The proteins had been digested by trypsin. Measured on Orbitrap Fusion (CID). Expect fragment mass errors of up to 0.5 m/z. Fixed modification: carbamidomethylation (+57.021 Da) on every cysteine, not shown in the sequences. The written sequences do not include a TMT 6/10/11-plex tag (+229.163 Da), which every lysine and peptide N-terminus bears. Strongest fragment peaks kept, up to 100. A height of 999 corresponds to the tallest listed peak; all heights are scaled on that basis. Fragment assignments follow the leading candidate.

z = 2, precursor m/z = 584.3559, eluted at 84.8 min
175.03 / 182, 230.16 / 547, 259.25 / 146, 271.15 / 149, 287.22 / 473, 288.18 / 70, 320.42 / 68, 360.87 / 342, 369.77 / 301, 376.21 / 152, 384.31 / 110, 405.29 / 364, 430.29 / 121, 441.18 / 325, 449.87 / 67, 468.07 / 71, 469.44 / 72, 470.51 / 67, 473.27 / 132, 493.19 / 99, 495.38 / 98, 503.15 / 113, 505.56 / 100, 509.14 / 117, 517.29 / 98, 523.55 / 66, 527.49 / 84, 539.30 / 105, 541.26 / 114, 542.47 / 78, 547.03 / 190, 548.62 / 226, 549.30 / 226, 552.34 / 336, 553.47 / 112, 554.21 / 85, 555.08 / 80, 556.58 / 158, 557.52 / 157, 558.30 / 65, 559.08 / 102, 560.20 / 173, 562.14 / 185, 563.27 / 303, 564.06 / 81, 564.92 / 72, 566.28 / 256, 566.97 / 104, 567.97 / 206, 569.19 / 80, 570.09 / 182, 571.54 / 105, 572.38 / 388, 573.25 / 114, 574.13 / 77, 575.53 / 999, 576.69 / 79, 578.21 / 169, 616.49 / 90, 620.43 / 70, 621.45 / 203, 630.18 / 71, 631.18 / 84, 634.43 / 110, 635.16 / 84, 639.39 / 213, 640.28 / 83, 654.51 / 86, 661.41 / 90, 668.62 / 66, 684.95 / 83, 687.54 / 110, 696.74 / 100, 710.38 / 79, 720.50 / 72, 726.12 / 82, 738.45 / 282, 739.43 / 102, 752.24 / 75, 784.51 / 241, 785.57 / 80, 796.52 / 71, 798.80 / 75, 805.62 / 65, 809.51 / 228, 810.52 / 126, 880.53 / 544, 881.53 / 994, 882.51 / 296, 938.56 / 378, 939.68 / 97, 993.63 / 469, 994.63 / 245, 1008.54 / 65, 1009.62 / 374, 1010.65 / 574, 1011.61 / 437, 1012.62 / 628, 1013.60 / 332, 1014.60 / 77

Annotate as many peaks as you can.
* 175.03 = y1 +R
* 288.18 = y2 +L
* 430.29 = y4 +AA
* 616.49 = y6 +SV
* 687.54 = y7 +A
* 784.51 = y8 +P
* 881.53 = y9 +P
* 441.18 = y9^2
* 287.22 = b1 +G
* 384.31 = b2 +P
* 552.34 = b4 +PA
* 639.39 = b5 +S
* 738.45 = b6 +V
* 809.51 = b7 +A
* 880.53 = b8 +A
* 993.63 = b9 +L
* 621.45 = b5-H2O
* 720.50 = b6-H2O
* 259.25 = a1
* 710.38 = a6
* 575.53 = precursor-H2O^2
* 553.47 = b4 M+1
* 640.28 = b5 M+1
* 739.43 = b6 M+1
* 785.57 = y8 M+1
* 810.52 = b7 M+1
* 882.51 = y9 M+1
* 994.63 = b9 M+1

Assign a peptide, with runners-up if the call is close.
- GPPASVAALR | high, 99%

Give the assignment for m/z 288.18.
That's y2 at m/z 288.18, in other words the last 2 residues (LR), charge 1+.

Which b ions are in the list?
b1, b2, b4, b5, b6, b7, b8 and b9.

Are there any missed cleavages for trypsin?
No.